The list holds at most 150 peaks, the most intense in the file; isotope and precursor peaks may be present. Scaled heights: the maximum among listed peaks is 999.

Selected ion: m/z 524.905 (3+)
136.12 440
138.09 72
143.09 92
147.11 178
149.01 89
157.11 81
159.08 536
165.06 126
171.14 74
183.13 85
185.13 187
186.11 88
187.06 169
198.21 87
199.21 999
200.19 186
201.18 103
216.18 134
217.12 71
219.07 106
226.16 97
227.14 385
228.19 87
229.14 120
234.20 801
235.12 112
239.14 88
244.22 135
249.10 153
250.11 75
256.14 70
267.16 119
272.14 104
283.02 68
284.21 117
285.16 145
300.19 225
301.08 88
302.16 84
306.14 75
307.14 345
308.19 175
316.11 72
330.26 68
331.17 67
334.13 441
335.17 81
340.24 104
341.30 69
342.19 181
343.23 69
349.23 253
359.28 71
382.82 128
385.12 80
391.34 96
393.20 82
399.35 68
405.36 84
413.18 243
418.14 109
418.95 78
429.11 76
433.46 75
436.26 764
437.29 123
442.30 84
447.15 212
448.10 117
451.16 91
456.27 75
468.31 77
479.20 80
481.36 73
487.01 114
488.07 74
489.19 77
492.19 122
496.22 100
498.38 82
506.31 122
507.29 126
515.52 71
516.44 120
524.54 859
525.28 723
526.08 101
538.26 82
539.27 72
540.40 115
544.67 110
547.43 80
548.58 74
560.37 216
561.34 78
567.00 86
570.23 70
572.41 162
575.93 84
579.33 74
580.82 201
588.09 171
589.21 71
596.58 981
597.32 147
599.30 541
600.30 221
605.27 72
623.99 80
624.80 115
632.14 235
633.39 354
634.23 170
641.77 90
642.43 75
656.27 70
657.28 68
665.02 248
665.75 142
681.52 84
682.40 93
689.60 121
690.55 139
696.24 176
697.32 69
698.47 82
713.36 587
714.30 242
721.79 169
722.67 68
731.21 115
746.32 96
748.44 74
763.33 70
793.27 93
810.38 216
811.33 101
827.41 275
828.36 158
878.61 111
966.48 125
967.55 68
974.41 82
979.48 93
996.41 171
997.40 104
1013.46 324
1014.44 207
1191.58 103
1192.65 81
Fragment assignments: {"136.12": "immonium Y", "147.11": "y1", "159.08": "immonium W", "199.21": "a2", "216.18": "y2-H2O", "227.14": "b2", "234.20": "y2", "342.19": "b3", "349.23": "y3", "436.26": "y4", "437.29": "y4 isotope", "507.29": "y8²⁺", "560.37": "b5", "561.34": "b5 isotope", "580.82": "y9²⁺", "599.30": "y5", "600.30": "y5 isotope", "713.36": "y6", "714.30": "y6 isotope", "746.32": "b6", "827.41": "y7", "828.36": "y7 isotope", "974.41": "b8", "1013.46": "y8", "1014.44": "y8 isotope"}
Peptide candidates: {"LLDAM(ox)WNNYSDSK": 0.99}
Modifications: oxidation on M5
Molecular formula: C68H101N17O24S
Share of listed intensity explained: 33%
Cleavages seen: 11 of 12
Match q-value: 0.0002
Protein match: Endoglucanase F (celCCF, P37698)
Neutral mass: 1571.693 Da
Residues the ladder does not order: none

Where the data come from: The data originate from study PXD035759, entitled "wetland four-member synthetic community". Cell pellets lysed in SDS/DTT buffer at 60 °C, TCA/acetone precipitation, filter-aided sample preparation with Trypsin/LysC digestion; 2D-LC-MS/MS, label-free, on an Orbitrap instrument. Sample conditions: organism: Ruminiclostridium cellulolyticum + Desulfovibrio vulgaris + Methanospirillum hungatei + Methanosaeta concilii; strain: H10 + Hildenborough + JF-1 + GP6; material: cells (quad-culture cell pellet); medium: modified VM medium with 10 g/L cellulose. The digest was prepared with trypsin. MS2 spectra: HCD, acquired on LTQ Orbitrap Elite. Fragment m/z values are accurate only to about 0.5.